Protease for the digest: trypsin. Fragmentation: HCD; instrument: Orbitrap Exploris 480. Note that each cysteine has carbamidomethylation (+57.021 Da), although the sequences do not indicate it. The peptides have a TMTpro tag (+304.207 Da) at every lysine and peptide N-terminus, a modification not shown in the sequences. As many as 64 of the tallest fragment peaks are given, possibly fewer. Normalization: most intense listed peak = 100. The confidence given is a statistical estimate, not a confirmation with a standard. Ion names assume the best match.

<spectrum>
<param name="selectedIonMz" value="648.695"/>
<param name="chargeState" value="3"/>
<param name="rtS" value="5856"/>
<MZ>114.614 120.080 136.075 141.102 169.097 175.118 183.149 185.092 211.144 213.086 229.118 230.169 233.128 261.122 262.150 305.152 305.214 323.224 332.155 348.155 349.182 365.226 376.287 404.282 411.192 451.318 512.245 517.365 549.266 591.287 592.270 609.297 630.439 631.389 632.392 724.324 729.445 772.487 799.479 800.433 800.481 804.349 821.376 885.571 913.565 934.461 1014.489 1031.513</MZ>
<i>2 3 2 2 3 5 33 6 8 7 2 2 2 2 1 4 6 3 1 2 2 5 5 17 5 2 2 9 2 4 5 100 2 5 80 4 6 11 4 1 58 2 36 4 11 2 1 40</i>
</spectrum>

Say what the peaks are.
175.118 = y1, 262.150 = y2, 349.182 = y3, 512.245 = y4, 609.297 = y5, 305.152 = y5^2, 724.324 = y6, 821.376 = y7, 411.192 = y7^2, 934.461 = y8, 1031.513 = y9, 404.282 = b1, 517.365 = b2, 632.392 = b3, 729.445 = b4, 800.481 = b5, 913.565 = b6, 332.155 = y3-17, 591.287 = y5-18, 592.270 = y5-17, 804.349 = y7-17, 1014.489 = y9-17, 376.287 = a1, 772.487 = a5, 885.571 = a6, 141.102 = int. PA-28, 169.097 = int. PA, 183.149 = int. IP-28, 185.092 = int. DP-28, 211.144 = int. IP, 213.086 = int. DP, 229.118 = int. LD, 233.128 = int. PY-28, 261.122 = int. PY, 348.155 = int. PYS, 136.075 = imm(Y), 305.214 = whole tag

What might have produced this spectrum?
VLDPAIPIPDPYSSR (0.99)

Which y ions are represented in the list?
y1, y2, y3, y4, y5, y6, y7, y8 and y9.

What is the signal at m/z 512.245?
m/z 512.245 is y4: the last 4 residues (YSSR), charge 1+.

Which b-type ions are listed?
b1, b2, b3, b4, b5 and b6.